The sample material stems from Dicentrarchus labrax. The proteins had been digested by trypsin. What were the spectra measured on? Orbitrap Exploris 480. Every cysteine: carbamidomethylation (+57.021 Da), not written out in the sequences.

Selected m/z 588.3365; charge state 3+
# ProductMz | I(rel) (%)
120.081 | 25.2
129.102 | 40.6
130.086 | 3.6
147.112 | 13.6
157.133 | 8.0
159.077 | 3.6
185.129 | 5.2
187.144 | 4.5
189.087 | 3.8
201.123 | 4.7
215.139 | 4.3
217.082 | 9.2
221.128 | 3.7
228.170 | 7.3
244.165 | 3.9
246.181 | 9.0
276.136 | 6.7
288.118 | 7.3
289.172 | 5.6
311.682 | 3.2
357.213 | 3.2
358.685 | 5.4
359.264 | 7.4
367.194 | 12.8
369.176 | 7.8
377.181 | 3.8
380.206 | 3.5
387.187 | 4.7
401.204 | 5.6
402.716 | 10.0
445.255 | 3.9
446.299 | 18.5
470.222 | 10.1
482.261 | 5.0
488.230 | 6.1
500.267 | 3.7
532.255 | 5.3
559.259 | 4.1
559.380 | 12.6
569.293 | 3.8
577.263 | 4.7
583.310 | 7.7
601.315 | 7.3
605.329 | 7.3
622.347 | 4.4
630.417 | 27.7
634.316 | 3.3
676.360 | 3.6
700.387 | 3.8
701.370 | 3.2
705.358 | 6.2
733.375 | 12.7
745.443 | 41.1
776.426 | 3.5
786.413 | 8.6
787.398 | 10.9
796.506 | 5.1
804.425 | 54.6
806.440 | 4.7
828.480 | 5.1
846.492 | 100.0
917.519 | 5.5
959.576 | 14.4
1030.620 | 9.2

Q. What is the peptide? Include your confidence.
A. VKETFQAITDALSLVK
Est. probability: 0.99
Close rivals: none

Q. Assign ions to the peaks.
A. 120.081 imm(F) | 129.102 y1-H2O+ | 130.086 y1-NH3+ | 147.112 y1+ | 157.133 int. AI-CO | 185.129 int. AI | 189.087 int. TD-CO | 201.123 int. LS | 215.139 y4-NH3++ | 217.082 int. TD | 228.170 b2+ | 246.181 y2+ | 276.136 int. FQ | 288.118 int. TDA | 357.213 b3+ | 358.685 b6-NH3++ | 359.264 y3+ | 367.194 b6++ | 377.181 int. TFQ | 387.187 int. DALS | 401.204 int. AITD | 402.716 b7++ | 446.299 y4+ | 559.380 y5+ | 605.329 b5+ | 630.417 y6+ | 745.443 y7+ | 776.426 a7+ | 786.413 b7-H2O+ | 787.398 b7-NH3+ | 804.425 b7+ | 828.480 y8-H2O+ | 846.492 y8+ | 959.576 y9+ | 1030.620 y10+